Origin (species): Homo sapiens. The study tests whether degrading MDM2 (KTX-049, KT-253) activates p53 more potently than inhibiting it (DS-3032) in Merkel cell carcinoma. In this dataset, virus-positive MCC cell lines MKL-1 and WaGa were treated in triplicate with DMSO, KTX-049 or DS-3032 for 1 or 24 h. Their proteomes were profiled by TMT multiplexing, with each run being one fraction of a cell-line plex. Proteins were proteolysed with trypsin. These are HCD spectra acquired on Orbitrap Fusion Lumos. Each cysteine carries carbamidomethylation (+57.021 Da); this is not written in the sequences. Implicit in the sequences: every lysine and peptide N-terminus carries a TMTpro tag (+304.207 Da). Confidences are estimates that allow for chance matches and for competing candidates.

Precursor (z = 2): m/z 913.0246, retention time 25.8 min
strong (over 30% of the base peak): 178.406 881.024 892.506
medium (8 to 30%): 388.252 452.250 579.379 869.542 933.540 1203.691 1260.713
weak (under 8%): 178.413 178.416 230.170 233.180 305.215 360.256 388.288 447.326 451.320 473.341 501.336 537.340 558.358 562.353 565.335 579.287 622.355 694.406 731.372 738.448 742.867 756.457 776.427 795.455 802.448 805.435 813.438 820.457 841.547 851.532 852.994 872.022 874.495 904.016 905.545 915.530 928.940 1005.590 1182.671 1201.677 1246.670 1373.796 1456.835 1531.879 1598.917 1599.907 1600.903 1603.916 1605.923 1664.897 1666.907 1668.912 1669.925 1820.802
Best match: M(+15.99)IGPTIPTDQK - near certain, 99%
Modified residues: oxidation on M1
Molecular formula: C68[13C]14H139N15[15N]4O24S
Theoretical neutral mass: 1824.0312 Da
Matched intensity: 59%
Bond coverage: 9 of 10
Measured neutral mass: 1824.035 Da
Residues whose order the peaks leave open: P4-T5
Ions assigned: 305.22 is tag ion, 451.32 is y1, 452.25 is b1, 501.34 is b2-CH4SO, 537.34 is a2, 558.36 is b3-CH4SO, 562.35 is y2-NH3, 565.34 is b2, 579.38 is y2, 622.36 is b3, 694.41 is y3, 756.46 is b5-CH4SO, 795.46 is y4, 802.45 is b5-H2O, 820.46 is b5, 869.54 is b6-CH4SO, 874.50 is y5-H2O, 881.02 is precursor-CH4SO²⁺, 892.51 is y5, 904.02 is precursor-H2O²⁺, 905.55 is a6, 915.53 is b6-H2O, 933.54 is b6, 1005.59 is y6, 1182.67 is b9-CH4SO, 1203.69 is y8, 1246.67 is b9, 1260.71 is y9, 1373.80 is y10